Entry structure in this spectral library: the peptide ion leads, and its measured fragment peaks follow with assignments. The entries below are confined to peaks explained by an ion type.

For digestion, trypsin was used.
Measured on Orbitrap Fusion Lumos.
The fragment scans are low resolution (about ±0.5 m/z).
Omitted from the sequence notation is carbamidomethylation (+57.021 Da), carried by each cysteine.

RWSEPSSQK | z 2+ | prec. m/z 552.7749
[129.06] 57 [a1 or y1-H2O]
[147.07] 48 [y1]
[257.09] 10 [y2-H2O]
[258.10] 19 [y2-NH3]
[326.08] 9 [b2-NH3]
[343.20] 7 [b2]
[362.27] 17 [y3]
[430.19] 7 [b3]
[449.34] 5 [y4]
[544.17] 66 [parent-H2O++]
[546.35] 24 [y5]
[559.20] 100 [b4]
[656.32] 5 [b5]
[743.35] 40 [b6]
[802.36] 37 [a7]
[812.44] 25 [b7-H2O]
[830.38] 50 [b7]
[831.29] 6 [b7 M+1]
[930.41] 14 [y8-H2O or a8]
[958.44] 18 [b8]
P(correct): 99%

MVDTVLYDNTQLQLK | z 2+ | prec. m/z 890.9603
[147.10] 18 [y1]
[203.21] 80 [a2]
[213.22] 17 [b2-H2O]
[231.18] 36 [b2]
[346.22] 33 [b3]
[370.16] 31 [y3-H2O]
[388.28] 20 [y3]
[429.18] 100 [b4-H2O]
[447.14] 38 [b4]
[501.23] 23 [y4]
[528.26] 29 [b5-H2O]
[629.23] 14 [y5]
[730.38] 26 [y6]
[844.43] 15 [y7]
P(correct): 99%

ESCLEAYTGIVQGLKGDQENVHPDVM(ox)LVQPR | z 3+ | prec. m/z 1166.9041
[110.07] 24 [H immonium]
[175.09] 9 [y1]
[216.98] 7 [b2]
[255.18] 13 [y2-NH3]
[272.23] 46 [y2]
[359.03] 100 [b3-H2O]
[377.14] 54 [b3]
[400.20] 26 [y3]
[462.21] 10 [a4]
[472.21] 30 [b4-H2O]
[490.18] 26 [b4]
[499.17] 17 [y4]
[536.00] 17 [y9++]
[601.26] 29 [b5-H2O]
[604.37] 13 [y10++]
[612.30] 15 [y5]
[619.17] 23 [b5]
[662.31] 8 [a6]
[672.22] 29 [b6-H2O]
[690.19] 20 [b6]
[691.22] 8 [b6 M+1]
[853.35] 11 [b7]
[858.52] 27 [y7]
[925.74] 8 [y16++]
[1505.70] 9 [y27++]
P(correct): 99%

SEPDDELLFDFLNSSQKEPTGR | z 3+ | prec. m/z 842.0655
[120.06] 38 [F immonium]
[175.16] 7 [y1]
[189.12] 54 [a2]
[217.07] 25 [b2]
[411.15] 18 [b4-H2O]
[429.08] 17 [b4]
[430.24] 100 [y4]
[431.23] 30 [y4 M+1]
[495.23] 11 [y9++]
[542.24] 22 [y5-NH3]
[552.35] 25 [y10++]
[559.23] 38 [y5]
[560.16] 16 [y5 M+1]
[608.61] 8 [y11++]
[682.33] 27 [y12++]
[687.29] 19 [y6]
[688.33] 10 [y6 M+1]
[740.08] 24 [y13++]
[798.37] 7 [y7-NH3]
[813.68] 54 [y14++]
[815.40] 14 [y7]
[870.32] 56 [y15++]
[902.43] 20 [y8]
[903.42] 11 [y8 M+1]
[910.42] 8 [b16-H2O++]
[989.35] 9 [y9]
P(correct): 99%

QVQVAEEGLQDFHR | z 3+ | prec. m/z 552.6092
[101.04] 8 [a1]
[110.12] 100 [H immonium]
[175.17] 12 [y1]
[200.23] 20 [a2]
[312.16] 13 [y2]
[338.21] 24 [b3-H2O]
[395.20] 8 [y10-H2O+++]
[437.00] 11 [y7++]
[459.28] 15 [y3]
[501.32] 14 [y8++]
[574.29] 33 [y4]
[637.33] 12 [b6-H2O]
[702.34] 35 [y5]
[872.33] 22 [y7]
P(correct): 99%

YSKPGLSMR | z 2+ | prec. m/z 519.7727
[175.10] 4 [y1]
[223.04] 6 [a2]
[251.07] 4 [b2]
[330.68] 9 [y6++]
[376.18] 3 [y3-NH3]
[393.19] 3 [y3]
[394.74] 7 [y7++]
[438.25] 3 [y8++]
[563.36] 7 [y5]
[643.23] 5 [y6-NH3]
[660.30] 100 [y6]
[788.37] 6 [y7]
[875.53] 4 [y8]
P(correct): 99%